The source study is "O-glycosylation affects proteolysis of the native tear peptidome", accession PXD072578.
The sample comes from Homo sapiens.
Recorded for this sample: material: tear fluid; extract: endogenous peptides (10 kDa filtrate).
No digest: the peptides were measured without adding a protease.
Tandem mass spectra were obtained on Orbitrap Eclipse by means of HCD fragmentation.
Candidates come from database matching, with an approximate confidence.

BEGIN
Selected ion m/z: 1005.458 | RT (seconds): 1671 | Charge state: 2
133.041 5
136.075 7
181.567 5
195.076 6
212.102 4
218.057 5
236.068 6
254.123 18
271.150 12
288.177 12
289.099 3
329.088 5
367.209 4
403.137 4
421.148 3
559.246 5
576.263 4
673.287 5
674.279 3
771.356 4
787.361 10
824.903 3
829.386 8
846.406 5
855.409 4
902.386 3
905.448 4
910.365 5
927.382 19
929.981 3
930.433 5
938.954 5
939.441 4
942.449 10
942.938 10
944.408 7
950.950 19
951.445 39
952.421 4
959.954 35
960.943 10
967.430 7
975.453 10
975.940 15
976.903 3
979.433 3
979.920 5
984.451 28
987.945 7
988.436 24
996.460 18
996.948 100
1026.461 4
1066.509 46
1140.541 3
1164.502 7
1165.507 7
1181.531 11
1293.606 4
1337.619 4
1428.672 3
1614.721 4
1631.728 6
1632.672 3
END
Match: NRC[+57.0215]QNRDVRQYVQGC[+57.0215]G
How sure: 0.99
PTMs: carbamidomethylation on C3 and carbamidomethylation on C15 | Share of listed intensity explained: 48% | Bond coverage: 8 of 15 | Taxon: Homo sapiens | Order not shown by the fragments: N1-R2, C3-Q4, R9-V12, Q13-G14, C15-G16
Peak labels: 236.07: y2 | 421.15: y4 | 967.43: y8 | 1066.51: y9 | 1181.53: y10 | 1337.62: y11 | 271.15: b2 | 559.25: b4 | 673.29: b5 | 829.39: b6 | 944.41: b7 | 218.06: y2-18 | 403.14: y4-18 | 1164.50: y10-17 | 939.44: y15-18^2 | 254.12: b2-17 | 927.38: b7-17 | 1026.46: b8-17 | 996.46: precursor-18^2 | 996.95: precursor-17^2 | 133.04: Imm-C(cam) | 136.08: Imm-Y | 1165.51: y10-17 iso1